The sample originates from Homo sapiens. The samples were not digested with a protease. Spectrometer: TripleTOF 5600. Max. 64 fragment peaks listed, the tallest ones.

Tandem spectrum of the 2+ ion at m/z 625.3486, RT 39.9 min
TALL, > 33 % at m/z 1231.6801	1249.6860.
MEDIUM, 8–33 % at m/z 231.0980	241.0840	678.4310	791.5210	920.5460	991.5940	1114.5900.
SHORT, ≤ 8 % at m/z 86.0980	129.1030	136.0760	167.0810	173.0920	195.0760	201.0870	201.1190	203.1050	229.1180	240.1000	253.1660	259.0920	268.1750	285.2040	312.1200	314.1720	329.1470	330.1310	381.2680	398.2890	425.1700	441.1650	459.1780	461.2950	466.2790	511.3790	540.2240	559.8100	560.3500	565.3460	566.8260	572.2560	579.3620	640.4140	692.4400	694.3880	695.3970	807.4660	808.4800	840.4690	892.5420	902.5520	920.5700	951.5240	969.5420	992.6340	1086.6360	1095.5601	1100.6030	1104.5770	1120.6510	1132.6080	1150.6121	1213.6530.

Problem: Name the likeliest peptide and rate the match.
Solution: EEAEIIRKYV
Confidence in the match: confident, 99%
Close rivals: none

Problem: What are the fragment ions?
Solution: 86.0980 [Imm-L/I], 136.0760 [Imm-Y], 231.0980 [a2], 241.0840 [b2-H2O], 259.0920 [b2], 312.1200 [b3-H2O], 314.1720 [internal AEI], 330.1310 [b3], 398.2890 [internal IRK], 441.1650 [b4-H2O], 459.1780 [b4], 565.3460 [y4], 572.2560 [b5], 678.4310 [y5], 791.5210 [y6], 902.5520 [y7-H2O], 920.5460 [y7], 951.5240 [b8-H2O], 969.5420 [b8], 991.5940 [y8], 1114.5900 [b9-H2O], 1120.6510 [y9], 1132.6080 [b9], 1249.6860 [prec]

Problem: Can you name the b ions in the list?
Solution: b2, b3, b4, b5, b8 and b9.

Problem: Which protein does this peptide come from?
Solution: Poly [ADP-ribose] polymerase 1 (PARP1, P09874), residues 809 to 818.

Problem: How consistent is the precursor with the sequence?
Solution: Theoretical m/z = 625.3430, thus error = +9.0 ppm.